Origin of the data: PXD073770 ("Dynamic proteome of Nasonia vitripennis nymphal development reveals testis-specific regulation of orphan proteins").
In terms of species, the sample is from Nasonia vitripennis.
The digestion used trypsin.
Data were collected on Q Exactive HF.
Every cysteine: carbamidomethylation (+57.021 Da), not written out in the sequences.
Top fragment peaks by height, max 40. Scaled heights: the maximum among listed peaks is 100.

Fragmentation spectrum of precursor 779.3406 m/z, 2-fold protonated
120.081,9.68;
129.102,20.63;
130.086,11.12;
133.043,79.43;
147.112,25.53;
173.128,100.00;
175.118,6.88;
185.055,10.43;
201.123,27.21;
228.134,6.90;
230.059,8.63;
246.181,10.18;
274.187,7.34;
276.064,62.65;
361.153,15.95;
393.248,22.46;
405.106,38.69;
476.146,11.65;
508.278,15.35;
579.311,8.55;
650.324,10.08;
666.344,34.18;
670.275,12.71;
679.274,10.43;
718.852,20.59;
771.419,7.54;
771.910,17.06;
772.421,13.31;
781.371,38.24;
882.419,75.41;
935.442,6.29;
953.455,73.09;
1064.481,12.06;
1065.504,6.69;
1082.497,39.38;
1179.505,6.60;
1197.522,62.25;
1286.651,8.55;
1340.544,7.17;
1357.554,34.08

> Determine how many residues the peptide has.
14 amino acid residues.

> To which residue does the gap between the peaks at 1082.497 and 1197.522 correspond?
Measured gap 115.025 versus residue mass 115.027: a match to aspartate (D).

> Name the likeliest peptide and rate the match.
SLCDEATDSADFVK (confidence 99%)

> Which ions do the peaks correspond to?
imm(F) at 120.081; y1-H2O at 129.102; y1-NH3 at 130.086; imm(C(cam)) at 133.043; y1 at 147.112; a2 at 173.128; b2 at 201.123; y2 at 246.181; internal CD at 276.064; b3 at 361.153; y3 at 393.248; internal CDE at 405.106; internal CDEA at 476.146; y4 at 508.278; y5 at 579.311; y6 at 666.344; y12-H2O 2+ at 670.275; y12 2+ at 679.274; y7 at 781.371; y8 at 882.419; y9-H2O at 935.442; y9 at 953.455; y10-H2O at 1064.481; y10 at 1082.497; y11-H2O at 1179.505; y11 at 1197.522; y12 at 1357.554

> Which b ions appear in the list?
b2 and b3.

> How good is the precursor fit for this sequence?
With a calculated m/z of 779.3405, the error comes to +0.1 ppm.